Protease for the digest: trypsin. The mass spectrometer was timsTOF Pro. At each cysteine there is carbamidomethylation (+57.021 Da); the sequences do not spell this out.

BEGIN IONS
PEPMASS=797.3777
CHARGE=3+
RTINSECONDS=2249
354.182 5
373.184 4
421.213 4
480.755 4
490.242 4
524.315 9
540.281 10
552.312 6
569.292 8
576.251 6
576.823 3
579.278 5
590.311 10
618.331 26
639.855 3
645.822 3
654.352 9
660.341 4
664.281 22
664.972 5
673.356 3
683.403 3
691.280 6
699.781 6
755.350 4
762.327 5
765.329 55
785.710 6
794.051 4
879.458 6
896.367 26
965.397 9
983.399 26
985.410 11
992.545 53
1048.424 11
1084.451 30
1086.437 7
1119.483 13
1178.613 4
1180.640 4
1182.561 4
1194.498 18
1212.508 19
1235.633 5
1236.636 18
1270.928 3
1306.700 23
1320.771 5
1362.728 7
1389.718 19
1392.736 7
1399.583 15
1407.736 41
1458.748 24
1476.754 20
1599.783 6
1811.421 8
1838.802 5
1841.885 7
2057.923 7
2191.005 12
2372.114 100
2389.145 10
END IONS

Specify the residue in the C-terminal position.
Lysine, symbol K.

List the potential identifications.
1) VTITHPETLWGATSMTDEDASK, probability 0.99

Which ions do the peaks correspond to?
765.329 [y7], 992.545 [b9], 1407.736 [b13], 1084.451 [y10], 618.331 [b11 2+], 896.367 [y8], 983.399 [y9], 1306.700 [b12], 664.281 [y6], 1476.754 [b14-H2O], 1389.718 [b13-H2O], 1212.508 [y12], 1194.498 [y12-H2O], 965.397 [y9-H2O], 1841.885 [b17], 691.280 [y13-NH3 2+], 879.458 [b8], 552.312 [b5], 1235.633 [b11], 1838.802 [y17], 1178.613 [b10]

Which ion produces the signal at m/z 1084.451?
The annotation at m/z 1084.451 is y10, which stands for the last 10 residues (TSMTDEDASK), charge 1+.

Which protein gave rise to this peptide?
Peptidase M61 (BKM63_12700, A0A1J7CIJ7), residues 169 to 190; number of other genes with the same peptide: 1.

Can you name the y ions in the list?
y6, y7, y8, y9, y10, y12 and y17.